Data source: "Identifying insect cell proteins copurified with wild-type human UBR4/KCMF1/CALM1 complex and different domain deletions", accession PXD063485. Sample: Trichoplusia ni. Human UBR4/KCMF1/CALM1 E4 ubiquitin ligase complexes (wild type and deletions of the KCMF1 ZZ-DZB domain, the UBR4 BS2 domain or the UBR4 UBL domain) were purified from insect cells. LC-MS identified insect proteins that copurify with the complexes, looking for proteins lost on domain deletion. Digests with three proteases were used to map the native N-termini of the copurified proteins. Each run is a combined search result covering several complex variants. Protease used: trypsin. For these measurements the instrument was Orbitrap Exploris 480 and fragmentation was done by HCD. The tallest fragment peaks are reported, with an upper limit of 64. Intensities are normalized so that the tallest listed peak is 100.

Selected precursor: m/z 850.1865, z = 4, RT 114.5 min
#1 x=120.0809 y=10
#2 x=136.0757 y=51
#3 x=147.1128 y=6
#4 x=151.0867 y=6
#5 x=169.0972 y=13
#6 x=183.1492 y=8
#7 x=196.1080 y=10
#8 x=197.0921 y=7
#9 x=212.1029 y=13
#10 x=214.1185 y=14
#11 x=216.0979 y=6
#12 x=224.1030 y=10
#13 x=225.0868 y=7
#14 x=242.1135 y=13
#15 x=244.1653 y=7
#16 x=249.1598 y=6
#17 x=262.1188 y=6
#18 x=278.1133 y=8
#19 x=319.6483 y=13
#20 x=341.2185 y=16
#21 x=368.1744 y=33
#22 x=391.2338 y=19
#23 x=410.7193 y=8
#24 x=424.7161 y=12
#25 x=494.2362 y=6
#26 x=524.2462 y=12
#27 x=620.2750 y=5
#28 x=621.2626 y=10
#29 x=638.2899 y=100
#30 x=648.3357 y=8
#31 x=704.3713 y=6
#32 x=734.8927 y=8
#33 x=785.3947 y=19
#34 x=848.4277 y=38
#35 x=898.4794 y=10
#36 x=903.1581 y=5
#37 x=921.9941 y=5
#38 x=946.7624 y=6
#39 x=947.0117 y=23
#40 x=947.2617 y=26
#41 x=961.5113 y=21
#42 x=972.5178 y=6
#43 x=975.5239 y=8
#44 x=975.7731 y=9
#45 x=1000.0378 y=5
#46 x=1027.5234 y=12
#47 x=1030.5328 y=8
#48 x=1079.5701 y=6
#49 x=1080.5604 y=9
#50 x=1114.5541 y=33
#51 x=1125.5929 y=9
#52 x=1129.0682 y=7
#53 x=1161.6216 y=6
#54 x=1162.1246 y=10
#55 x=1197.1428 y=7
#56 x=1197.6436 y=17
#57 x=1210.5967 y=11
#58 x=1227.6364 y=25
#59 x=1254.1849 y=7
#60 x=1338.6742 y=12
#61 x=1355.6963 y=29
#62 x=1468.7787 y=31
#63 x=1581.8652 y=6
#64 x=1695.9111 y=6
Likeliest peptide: [+57.0215]-SPPGQNPLLYNTDTFNIIQLSEIHQEPFK
How sure: fair, 70%
Precursor neutral mass: 3396.717 Da
Peak annotations:
y1 +K: 147.11
y3 +PF: 391.23
y5 +QE: 648.34
y6 +H: 785.39
y7 +I: 898.48
y8 +E: 1027.52
y9 +S: 1114.55
y10 +L: 1227.64
y11 +Q: 1355.70
y12 +I: 1468.78
y12²⁺: 734.89
y13 +I: 1581.87
y14 +N: 1695.91
y15²⁺ +F: 921.99
y16²⁺ +T: 972.52
y18²⁺ +TD: 1080.56
b2 +[+57.0215]-SP: 242.11
b5 +PGQ: 524.25
b6 +N: 638.29
b8 +PL: 848.43
b9 +L: 961.51
y11-NH3: 1338.67
y19-NH3²⁺: 1129.07
b2-H2O: 224.10
b6-H2O: 620.28
b6-NH3: 621.26
a2: 214.12
int(NP): 212.10
int(NT): 216.10
int(FN): 262.12
int(YN): 278.11
int(NII): 341.22
int(PPGQN): 494.24
imm(F): 120.08
imm(Y): 136.08